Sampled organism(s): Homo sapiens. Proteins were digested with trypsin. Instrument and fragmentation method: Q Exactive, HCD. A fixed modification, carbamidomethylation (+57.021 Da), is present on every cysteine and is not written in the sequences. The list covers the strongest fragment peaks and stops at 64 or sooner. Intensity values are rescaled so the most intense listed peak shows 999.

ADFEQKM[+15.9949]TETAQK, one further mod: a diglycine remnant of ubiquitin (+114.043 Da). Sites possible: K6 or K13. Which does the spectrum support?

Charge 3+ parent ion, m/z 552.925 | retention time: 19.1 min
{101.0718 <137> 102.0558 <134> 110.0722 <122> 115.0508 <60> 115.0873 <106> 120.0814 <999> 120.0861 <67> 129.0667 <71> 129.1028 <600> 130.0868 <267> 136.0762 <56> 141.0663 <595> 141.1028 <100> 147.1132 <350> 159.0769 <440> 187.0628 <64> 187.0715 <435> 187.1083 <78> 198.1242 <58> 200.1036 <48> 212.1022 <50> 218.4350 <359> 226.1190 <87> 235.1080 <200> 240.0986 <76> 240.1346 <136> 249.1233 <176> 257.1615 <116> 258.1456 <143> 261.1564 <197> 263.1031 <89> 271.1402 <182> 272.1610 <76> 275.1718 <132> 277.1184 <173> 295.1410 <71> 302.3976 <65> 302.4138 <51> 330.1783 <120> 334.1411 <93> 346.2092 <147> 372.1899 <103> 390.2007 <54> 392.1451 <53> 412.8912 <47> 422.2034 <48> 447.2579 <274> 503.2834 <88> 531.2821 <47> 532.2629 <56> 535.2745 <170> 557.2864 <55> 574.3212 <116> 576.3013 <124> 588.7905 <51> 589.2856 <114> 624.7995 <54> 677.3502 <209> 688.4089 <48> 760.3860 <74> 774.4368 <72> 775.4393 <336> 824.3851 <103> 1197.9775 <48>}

The peptide is ADFEQK[+114.0429]M[+15.9949]TETAQK, with the modification on K6. K6 accounts for y1 at 147.1132, y4 at 447.2579 and y6 at 677.3502, which K13 cannot do.

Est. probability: 99%
Peaks accounted for: imm(Q) = 101.0718 | imm(E) = 102.0558 | imm(F) = 120.0814 | y1-H2O = 129.1028 | y1-NH3 = 130.0868 | y1 = 147.1132 | a2 = 159.0769 | b2 = 187.0715 | y2-H2O = 257.1615 | y2-NH3 = 258.1456 | y2 = 275.1718 | b3 = 334.1411 | y3 = 346.2092 | int(DFE) = 392.1451 | y4 = 447.2579 | y5 = 576.3013 | y9-H2O 2+ = 588.7905 | y9-NH3 2+ = 589.2856 | y6 = 677.3502 | y7-CH4SO = 760.3860 | y7 = 824.3851